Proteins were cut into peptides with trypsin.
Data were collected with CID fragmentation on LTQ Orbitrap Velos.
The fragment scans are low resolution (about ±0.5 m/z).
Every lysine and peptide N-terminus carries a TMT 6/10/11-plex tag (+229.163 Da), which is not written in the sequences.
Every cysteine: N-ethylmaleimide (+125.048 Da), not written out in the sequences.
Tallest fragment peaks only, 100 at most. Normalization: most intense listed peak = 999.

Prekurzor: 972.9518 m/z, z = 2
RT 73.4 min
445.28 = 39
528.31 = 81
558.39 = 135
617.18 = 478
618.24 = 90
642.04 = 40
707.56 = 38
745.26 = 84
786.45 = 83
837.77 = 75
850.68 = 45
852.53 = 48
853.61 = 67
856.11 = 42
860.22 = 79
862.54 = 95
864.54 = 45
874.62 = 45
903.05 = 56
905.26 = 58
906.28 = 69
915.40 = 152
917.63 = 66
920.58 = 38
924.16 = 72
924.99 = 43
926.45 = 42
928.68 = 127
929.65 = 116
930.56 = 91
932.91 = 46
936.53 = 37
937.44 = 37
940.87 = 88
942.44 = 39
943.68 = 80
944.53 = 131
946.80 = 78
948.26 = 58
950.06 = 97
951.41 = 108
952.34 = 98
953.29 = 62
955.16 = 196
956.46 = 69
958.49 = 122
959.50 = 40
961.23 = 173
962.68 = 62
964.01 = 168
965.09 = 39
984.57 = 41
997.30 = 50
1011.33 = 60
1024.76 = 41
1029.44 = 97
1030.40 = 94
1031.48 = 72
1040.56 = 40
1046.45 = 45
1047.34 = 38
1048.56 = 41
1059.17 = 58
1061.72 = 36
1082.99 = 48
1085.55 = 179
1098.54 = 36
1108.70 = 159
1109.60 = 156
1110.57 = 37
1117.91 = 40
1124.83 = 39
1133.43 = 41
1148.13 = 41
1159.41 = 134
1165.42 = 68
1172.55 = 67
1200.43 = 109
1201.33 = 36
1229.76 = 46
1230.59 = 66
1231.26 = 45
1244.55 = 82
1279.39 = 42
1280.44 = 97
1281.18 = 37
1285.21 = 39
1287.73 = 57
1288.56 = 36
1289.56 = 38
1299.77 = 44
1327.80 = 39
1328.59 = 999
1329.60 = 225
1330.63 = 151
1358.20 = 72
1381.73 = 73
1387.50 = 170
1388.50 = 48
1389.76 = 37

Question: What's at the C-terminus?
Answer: A, that is, alanine.

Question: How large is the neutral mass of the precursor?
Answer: 1943.889 Da, from (m/z − 1.00728) × 2.

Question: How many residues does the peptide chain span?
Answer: Peptide length = 15 residues.

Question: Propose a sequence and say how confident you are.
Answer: SQLPMEGLDQPSCDA - very strong

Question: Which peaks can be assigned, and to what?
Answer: 445.28 b2 | 558.39 b3 | 617.18 y5 | 618.24 y5 13C | 745.26 y6 | 786.45 b5 | 860.22 y7 | 915.40 b6 | 964.01 precursor-H2O^2 | 1030.40 y9 | 1031.48 y9 13C | 1085.55 b8 | 1159.41 y10 | 1172.55 a9 | 1200.43 b9 | 1201.33 b9 13C | 1328.59 b10 | 1329.60 b10 13C | 1387.50 y12 | 1388.50 y12 13C

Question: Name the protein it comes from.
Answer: Serine/threonine-protein kinase MRCK beta (Cdc42bpb, Q7TT50), residues 1699 to 1713.

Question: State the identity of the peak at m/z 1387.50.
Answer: The ion observed at m/z 1387.50 is y12. It represents the last 12 residues (PMEGLDQPSCDA), charge 1+.

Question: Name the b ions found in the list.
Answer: b2, b3, b5, b6, b8, b9 and b10.

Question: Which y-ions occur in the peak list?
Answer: y5, y6, y7, y9, y10 and y12.